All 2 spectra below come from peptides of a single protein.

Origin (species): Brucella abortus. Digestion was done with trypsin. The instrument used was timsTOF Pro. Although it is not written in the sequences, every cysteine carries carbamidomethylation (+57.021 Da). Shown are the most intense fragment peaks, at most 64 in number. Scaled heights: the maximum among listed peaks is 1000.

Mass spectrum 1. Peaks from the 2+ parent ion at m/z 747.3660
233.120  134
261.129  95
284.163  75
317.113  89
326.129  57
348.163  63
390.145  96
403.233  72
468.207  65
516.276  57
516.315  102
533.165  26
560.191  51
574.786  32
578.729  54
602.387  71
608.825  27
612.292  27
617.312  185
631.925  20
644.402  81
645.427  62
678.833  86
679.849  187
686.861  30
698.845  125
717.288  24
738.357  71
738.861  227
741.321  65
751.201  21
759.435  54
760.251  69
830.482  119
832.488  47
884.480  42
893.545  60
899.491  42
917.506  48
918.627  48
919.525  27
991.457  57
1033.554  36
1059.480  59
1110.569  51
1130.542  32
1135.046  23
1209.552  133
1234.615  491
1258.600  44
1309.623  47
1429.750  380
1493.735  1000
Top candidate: M[+15.9949]ISDNSADKLVER [very strong]
Annotation:
  261.129 b2
  284.163 b3-64
  317.113 internal-SDN
  348.163 b3
  403.233 y3
  516.276 y9(2+)
  516.315 y4
  617.312 y11(2+)
  644.402 y5
  717.288 b7-18
  738.357 p-18(2+)
  738.861 p-17(2+)
  759.435 y6
  830.482 y7
  899.491 y8-18
  917.506 y8
  1493.735 p

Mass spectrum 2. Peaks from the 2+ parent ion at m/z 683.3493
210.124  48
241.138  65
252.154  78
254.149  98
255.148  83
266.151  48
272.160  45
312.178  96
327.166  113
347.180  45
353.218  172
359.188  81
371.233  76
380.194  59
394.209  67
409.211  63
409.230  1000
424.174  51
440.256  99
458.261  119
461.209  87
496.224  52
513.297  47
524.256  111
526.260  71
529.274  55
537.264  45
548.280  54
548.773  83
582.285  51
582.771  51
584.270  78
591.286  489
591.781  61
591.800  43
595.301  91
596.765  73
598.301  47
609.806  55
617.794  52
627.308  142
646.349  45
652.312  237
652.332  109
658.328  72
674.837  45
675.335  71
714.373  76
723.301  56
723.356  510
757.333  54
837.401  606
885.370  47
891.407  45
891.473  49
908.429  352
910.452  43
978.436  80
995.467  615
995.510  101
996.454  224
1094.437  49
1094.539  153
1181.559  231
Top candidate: IASVSANAGADPHR [very strong]
Annotation:
  254.149 b3-18
  272.160 b3
  312.178 y2
  353.218 b4-18
  371.233 b4
  409.230 y3
  440.256 b5-18
  458.261 b5
  524.256 y4
  582.285 y12-18(2+)
  582.771 y12-17(2+)
  591.286 y12(2+)
  595.301 y5
  617.794 y13-18(2+)
  652.312 y6
  674.837 p-17(2+)
  675.335 p-17(2+)+i
  714.373 b8
  723.356 y7
  837.401 y8
  891.407 y9-17
  908.429 y9
  978.436 y10-17
  995.467 y10
  1094.539 y11
  1181.559 y12

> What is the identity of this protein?
PmbA (pmbA, Q579N4).

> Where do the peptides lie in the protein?
MISDNSADKLVER (1-13), IASVSANAGADPHR (69-82).

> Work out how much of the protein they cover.
Covered residues: 27/447 (6%).